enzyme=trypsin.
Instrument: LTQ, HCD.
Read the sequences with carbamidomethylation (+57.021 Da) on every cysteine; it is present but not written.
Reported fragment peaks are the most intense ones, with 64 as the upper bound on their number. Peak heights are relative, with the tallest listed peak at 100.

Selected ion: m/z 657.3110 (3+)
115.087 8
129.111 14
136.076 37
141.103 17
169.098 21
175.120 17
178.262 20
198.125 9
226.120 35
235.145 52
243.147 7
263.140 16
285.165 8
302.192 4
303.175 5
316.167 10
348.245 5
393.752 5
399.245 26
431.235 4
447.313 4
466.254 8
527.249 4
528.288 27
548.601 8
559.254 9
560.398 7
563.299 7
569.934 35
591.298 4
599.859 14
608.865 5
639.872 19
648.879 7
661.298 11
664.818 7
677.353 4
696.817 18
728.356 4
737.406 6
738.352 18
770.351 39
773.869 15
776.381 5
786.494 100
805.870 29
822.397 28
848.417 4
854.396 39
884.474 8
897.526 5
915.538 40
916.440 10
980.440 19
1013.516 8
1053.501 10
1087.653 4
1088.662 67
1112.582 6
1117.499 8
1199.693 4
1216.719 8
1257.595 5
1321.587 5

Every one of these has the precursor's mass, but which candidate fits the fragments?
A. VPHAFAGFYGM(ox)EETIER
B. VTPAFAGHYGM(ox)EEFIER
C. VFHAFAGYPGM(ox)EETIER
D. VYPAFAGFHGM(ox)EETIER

D fits best. Series b and y, matched ions: 3 for A, 2 for B, 3 for C and 13 for D.

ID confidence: secure
Fragment matches:
| m/z | ion |
|---|---|
| 136.076 | imm Y |
| 175.120 | y1 |
| 235.145 | a2 |
| 263.140 | b2 |
| 316.167 | int PAF |
| 431.235 | b4 |
| 559.254 | y9^2+ |
| 569.934 | y15^3+ |
| 591.298 | int PAFAGF |
| 661.298 | y11^2+ |
| 664.818 | y12-64^2+ |
| 696.817 | y12^2+ |
| 738.352 | y13-64^2+ |
| 770.351 | y13^2+ |
| 773.869 | y14-64^2+ |
| 776.381 | y6 |
| 805.870 | y14^2+ |
| 822.397 | y15-64^2+ |
| 854.396 | y15^2+ |
| 916.440 | y8-64 |
| 980.440 | y8 |
| 1053.501 | y9-64 |
| 1117.499 | y9 |
| 1257.595 | y11-64 |
| 1321.587 | y11 |